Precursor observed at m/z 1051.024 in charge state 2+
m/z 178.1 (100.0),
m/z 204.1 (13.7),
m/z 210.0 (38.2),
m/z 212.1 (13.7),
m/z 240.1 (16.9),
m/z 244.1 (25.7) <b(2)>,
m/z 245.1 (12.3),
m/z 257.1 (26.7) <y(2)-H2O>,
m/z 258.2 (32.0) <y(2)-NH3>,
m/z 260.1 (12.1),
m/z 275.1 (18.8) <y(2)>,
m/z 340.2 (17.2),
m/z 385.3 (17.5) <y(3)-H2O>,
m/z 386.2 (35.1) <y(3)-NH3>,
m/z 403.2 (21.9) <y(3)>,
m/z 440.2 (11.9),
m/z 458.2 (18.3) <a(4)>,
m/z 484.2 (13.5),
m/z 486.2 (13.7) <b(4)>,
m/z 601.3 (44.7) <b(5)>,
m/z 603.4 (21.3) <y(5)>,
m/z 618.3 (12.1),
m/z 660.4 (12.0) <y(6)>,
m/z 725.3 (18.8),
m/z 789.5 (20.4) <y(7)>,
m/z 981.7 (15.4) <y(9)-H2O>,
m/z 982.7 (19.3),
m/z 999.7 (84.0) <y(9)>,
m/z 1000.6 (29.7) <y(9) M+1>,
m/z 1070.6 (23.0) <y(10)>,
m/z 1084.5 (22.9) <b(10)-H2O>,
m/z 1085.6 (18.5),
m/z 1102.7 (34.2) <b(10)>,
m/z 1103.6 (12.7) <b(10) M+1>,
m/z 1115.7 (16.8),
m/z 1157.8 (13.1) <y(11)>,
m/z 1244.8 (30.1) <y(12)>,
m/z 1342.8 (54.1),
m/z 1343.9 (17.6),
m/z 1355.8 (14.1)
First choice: KDEIDQQSSAPLEGSLQQK
Estimated confidence: almost certain, 99%
Runners-up: none close
Modified residues: none | Bonds covered: 12 of 18 | Residues the ladder does not order: K1-D2, E3-I4, P11-L12, S15-L16, Q18-K19

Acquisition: Proteins were subjected to digestion with trypsin. Note that fragmentation was by HCD. Fragment tolerance: 0.5 m/z.